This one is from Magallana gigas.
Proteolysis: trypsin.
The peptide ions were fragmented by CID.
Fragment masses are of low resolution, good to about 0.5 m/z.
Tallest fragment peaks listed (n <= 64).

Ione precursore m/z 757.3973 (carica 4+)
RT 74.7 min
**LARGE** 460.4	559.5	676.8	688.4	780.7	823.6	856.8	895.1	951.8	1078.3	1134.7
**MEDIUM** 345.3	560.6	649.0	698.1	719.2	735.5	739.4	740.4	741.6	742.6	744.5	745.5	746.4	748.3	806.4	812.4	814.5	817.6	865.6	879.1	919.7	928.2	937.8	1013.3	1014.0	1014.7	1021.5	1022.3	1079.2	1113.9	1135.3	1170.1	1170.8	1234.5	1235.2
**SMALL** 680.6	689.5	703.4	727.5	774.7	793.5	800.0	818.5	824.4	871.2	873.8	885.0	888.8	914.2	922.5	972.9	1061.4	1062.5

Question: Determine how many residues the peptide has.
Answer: 28 residues long.

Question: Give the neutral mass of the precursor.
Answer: Computed: 3025.560 Da. Method: (m/z − 1.00728) × 4.

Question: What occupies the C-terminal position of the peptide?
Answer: R, that is, arginine.

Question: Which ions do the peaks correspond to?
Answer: 345.3 (y3 +VAR); 460.4 (y4 +D); 559.5 (y5 +V); 688.4 (y6 +E); 814.5 (y22^3); 871.2 (y24^3 +GL); 937.8 (y26^3 +AE); 1021.5 (b19^2); 1078.3 (b20^2 +L); 1134.7 (b21^2 +L); 1170.1 (b22^2 +A); 780.7 (b22^3); 823.6 (b23^3 +E); 895.1 (b25^3 +VD); 928.2 (b26^3 +V); 951.8 (b27^3 +A); 856.8 (b24^3 or y15^2); 914.2 (y16^2 or y25^3); 560.6 (y5 M+1); 689.5 (y6 M+1)

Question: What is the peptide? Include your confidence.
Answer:
- SEAEGLLDSGIKNQQKVDELLAEVDVAR, probability 99%

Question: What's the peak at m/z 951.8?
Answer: That peak, m/z 951.8, is b27^3: the first 27 residues (SEAEGLLDSGIKNQQKVDELLAEVDVA), charge 3+.

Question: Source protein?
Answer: Laminin subunit gamma-1 (CGI_10019046, K1QIU9), residues 1352 to 1379; it is shared, with other genes numbering 1.